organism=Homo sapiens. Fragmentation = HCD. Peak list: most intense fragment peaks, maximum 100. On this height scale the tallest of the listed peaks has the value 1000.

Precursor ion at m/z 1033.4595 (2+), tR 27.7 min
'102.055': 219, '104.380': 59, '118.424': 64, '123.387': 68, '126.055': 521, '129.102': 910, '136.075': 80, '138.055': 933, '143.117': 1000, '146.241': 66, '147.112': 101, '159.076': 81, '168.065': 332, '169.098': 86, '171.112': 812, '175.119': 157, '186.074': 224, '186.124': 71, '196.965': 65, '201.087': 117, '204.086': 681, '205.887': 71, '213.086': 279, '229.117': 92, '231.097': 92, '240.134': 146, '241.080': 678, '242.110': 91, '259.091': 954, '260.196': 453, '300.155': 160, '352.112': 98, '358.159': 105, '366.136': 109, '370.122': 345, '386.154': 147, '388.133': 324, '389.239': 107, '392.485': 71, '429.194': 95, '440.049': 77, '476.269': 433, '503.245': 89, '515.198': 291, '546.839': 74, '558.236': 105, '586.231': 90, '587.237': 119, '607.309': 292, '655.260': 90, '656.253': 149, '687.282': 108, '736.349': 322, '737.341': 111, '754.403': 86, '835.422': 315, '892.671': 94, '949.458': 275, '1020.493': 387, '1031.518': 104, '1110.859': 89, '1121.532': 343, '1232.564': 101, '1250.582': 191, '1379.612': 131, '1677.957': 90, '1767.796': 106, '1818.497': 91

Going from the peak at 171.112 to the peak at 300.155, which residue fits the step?
Gap: 129.043 | Match: glutamate (E) | Residue mass: 129.043

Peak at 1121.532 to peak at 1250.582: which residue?
Gap 129.050: glutamate (E), residue mass 129.043.

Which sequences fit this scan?
AVEEEEEETANVEMSEKL (prob. 99%)

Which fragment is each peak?
260.20 = y2, 389.24 = y3, 476.27 = y4, 607.31 = y5, 736.35 = y6, 835.42 = y7, 949.46 = y8, 1020.49 = y9, 1121.53 = y10, 1250.58 = y11, 1379.61 = y12, 171.11 = b2, 300.16 = b3, 429.19 = b4, 558.24 = b5, 687.28 = b6, 1232.56 = y11-H2O, 143.12 = a2, 358.16 = int VEE, 370.12 = int EEE-H2O, 388.13 = int EEE, 102.06 = imm(E)

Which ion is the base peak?
What appears at m/z 143.117 is a2, namely the first 2 residues (AV), charge 1+, minus CO.

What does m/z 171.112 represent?
The identity of the m/z 171.112 peak is b2: the first 2 residues (AV), charge 1+.